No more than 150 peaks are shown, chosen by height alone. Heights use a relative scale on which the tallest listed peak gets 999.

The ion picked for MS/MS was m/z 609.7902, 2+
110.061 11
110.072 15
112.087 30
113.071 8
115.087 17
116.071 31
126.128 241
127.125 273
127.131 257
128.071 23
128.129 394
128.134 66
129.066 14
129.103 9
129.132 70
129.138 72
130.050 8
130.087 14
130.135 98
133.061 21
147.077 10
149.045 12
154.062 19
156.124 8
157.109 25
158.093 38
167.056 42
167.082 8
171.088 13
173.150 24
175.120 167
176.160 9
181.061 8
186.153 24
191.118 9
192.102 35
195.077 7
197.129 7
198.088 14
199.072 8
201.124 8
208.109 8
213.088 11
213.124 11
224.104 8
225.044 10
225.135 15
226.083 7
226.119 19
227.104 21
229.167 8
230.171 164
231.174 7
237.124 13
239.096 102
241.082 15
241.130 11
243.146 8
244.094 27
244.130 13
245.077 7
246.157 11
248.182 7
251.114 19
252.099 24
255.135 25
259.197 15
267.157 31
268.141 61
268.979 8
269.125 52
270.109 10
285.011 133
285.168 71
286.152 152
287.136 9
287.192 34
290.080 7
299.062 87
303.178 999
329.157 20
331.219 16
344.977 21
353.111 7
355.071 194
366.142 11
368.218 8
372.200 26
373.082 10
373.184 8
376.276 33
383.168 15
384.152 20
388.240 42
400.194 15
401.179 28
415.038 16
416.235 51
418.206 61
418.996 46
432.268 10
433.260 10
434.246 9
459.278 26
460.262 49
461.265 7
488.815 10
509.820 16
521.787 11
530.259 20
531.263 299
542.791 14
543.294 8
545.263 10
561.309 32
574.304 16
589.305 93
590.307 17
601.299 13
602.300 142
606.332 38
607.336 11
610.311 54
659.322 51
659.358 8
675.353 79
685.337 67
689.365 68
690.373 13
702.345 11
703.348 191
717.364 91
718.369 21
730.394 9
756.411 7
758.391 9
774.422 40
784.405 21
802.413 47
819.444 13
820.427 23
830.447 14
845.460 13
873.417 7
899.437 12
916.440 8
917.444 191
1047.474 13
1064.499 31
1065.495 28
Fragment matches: none made
Candidate: none found

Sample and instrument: Derived from Mus musculus.